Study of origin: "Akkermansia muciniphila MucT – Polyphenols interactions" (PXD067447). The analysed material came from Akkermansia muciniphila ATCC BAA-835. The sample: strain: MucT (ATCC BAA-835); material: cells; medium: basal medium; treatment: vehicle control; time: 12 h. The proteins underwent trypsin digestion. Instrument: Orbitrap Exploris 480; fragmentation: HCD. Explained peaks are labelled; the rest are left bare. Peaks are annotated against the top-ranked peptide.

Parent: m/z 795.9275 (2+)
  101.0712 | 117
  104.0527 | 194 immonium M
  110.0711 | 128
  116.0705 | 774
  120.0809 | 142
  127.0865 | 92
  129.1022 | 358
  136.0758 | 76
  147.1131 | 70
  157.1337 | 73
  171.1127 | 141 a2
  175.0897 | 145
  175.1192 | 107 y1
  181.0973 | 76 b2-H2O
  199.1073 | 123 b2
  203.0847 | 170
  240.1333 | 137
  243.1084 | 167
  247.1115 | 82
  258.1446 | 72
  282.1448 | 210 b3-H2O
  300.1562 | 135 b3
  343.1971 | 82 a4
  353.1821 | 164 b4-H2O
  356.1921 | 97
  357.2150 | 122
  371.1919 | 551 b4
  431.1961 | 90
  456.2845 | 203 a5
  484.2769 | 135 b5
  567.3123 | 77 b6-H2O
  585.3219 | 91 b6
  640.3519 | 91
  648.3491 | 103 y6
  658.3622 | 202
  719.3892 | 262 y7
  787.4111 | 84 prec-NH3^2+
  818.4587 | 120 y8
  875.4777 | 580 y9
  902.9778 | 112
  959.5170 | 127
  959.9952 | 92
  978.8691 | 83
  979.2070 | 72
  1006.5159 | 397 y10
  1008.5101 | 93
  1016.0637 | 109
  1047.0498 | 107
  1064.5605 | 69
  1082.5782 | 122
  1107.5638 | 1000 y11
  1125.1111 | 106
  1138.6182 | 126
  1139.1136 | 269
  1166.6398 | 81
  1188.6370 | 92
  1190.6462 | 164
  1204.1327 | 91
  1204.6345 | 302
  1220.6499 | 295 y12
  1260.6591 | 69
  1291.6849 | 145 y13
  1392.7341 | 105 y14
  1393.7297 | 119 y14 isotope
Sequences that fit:
  PTTAITMGVATIMGAR: fairly confident, 90%
Modifications: none
Error: +8.5 ppm
Intensity explained: 50%
Bonds covered: 10 of 15
From protein: Glucosamine-6-phosphate deaminase (nagB, B2UN29)
Protein positions: 238-253
Specificity: one end was not made by the enzyme
Order not shown by the fragments: P1-T2, T11-A15